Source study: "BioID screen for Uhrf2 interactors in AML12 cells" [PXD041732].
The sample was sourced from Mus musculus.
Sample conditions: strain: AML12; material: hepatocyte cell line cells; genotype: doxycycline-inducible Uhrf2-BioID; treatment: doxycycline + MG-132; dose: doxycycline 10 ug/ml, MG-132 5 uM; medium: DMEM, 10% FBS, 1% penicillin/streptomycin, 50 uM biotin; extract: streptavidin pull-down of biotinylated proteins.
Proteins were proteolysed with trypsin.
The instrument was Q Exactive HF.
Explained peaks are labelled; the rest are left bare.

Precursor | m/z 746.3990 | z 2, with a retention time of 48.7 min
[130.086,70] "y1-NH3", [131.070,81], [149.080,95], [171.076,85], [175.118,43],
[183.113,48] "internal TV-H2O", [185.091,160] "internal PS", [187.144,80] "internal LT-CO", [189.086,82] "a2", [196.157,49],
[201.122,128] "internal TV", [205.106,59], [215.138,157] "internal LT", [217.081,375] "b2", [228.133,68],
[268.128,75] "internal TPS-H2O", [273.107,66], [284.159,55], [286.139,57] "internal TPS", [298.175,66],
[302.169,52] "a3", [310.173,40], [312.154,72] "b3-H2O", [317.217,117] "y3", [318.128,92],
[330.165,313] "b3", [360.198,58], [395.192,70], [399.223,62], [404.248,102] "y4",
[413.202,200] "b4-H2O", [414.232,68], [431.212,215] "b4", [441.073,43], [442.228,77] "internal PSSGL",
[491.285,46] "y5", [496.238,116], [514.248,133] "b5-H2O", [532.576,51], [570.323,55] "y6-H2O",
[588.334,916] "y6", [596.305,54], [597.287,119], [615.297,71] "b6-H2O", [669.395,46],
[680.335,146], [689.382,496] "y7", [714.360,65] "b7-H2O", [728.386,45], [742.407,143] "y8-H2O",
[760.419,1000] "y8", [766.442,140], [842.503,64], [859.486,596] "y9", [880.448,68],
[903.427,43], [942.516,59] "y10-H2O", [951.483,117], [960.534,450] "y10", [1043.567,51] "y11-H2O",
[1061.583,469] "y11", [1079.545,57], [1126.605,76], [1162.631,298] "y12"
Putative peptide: TDLTTTVATPSSGLK (confidence 0.99)
Chemical formula: C63H110N16O25
Calculated mass: 1490.7828 Da
Mass error: +0.4 ppm
Intensity explained: 76%
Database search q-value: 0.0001
From protein: Histone-lysine N-methyltransferase 2A (Kmt2a, P55200)
Organism: Mus musculus
Measured neutral mass: 1490.783 Da
Order taken from the database: T1-D2, G13-K15